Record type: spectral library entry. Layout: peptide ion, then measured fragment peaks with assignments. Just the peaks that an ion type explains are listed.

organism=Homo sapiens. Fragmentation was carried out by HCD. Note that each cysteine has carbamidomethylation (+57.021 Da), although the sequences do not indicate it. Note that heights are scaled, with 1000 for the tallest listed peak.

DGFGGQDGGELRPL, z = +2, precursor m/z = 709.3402
101.072;70 "Imm-Q"
115.050;37 "internal GG"
120.081;1000 "Imm-F"
173.056;59 "b2"
177.101;50 "internal GF-CO"
205.097;67 "internal GF"
229.155;350 "y2"
243.109;53 "internal GGQ"
244.092;91 "internal QD"
292.130;69 "a3"
302.114;33 "b3-H2O"
320.124;148 "b3"
357.177;53 "internal GGEL"
358.137;61 "internal GGQD"
359.132;36 "b4-H2O"
377.146;103 "b4"
385.256;185 "y3"
406.170;33 "a5"
416.155;38 "b5-H2O"
434.166;34 "b5"
483.753;30 "y9-H2O 2+"
498.340;202 "y4"
562.226;43 "b6"
623.314;35 "y12 2+"
627.383;59 "y5"
684.405;108 "y6"
700.335;52 "prec-H2O 2+"
700.828;47 "prec-NH3 2+"
741.426;419 "y7"
856.453;489 "y8"
967.480;32 "y9-NH3"
984.511;117 "y9"
1041.532;239 "y10"
1081.519;78 "y11-NH3"
1098.554;432 "y11"
1189.519;122 "b12"
Posterior probability: 0.99

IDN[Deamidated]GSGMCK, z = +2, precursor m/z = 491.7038
104.053;47 "Imm-M"
129.103;237 "y1-H2O"
130.087;135 "y1-NH3"
133.043;36 "Imm-C(cam)"
147.113;177 "y1"
201.124;361 "a2"
229.119;241 "b2"
289.133;80 "y2-H2O"
290.117;45 "y2-NH3"
307.144;428 "y2"
438.184;92 "y3"
495.206;167 "y4"
582.238;142 "y5"
639.259;449 "y6"
736.275;79 "y7-H2O"
737.261;97 "y7-NH3"
754.286;921 "y7"
851.303;190 "y8-H2O"
869.313;1000 "y8"
Posterior probability: 0.99